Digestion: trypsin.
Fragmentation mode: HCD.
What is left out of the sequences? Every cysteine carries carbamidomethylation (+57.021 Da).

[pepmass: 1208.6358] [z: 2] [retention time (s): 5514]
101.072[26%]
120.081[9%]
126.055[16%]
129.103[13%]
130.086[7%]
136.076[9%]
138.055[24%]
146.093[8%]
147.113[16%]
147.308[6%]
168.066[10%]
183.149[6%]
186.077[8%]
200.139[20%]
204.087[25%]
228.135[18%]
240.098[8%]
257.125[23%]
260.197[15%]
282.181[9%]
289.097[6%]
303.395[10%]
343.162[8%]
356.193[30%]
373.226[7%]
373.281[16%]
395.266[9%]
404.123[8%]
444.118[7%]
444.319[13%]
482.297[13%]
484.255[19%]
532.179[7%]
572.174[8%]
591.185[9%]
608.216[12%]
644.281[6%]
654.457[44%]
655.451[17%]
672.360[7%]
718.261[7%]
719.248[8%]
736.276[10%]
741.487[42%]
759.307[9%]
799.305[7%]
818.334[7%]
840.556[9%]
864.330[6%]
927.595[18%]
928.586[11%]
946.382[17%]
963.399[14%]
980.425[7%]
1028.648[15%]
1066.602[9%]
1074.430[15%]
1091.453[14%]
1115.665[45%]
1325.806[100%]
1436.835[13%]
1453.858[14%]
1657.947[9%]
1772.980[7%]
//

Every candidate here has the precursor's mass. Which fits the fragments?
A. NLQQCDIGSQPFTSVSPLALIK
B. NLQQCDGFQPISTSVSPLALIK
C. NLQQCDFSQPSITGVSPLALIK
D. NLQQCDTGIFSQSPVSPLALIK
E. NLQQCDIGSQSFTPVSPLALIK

Candidate B. Totals of matched b and y ions: 16 for A, 21 for B, 14 for C, 14 for D and 14 for E.

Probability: 99%
Interpreted peaks: {"147.113": "y1 +K", "260.197": "y2 +I", "373.281": "y3 +L", "444.319": "y4 +A", "654.457": "y6 +PL", "741.487": "y7 +S", "840.556": "y8 +V", "927.595": "y9 +S", "1028.648": "y10 +T", "1115.665": "y11 +S", "1325.806": "y13 +PI", "1453.858": "y14 +Q", "1657.947": "y16 +GF", "1772.980": "y17 +D", "228.135": "b2 +NL", "356.193": "b3 +Q", "484.255": "b4 +Q", "644.281": "b5 +C", "759.307": "b6 +D", "963.399": "b8 +GF", "1091.453": "b9 +Q", "129.103": "y1-H2O", "130.086": "y1-NH3", "1436.835": "y14-NH3", "799.305": "b7-NH3", "946.382": "b8-NH3", "1074.430": "b9-NH3", "200.139": "a2", "257.125": "internal QQ", "282.181": "internal PLA", "289.097": "internal QC", "395.266": "internal PLAL", "404.123": "internal QCD", "532.179": "internal QQCD", "101.072": "immonium Q", "120.081": "immonium F"}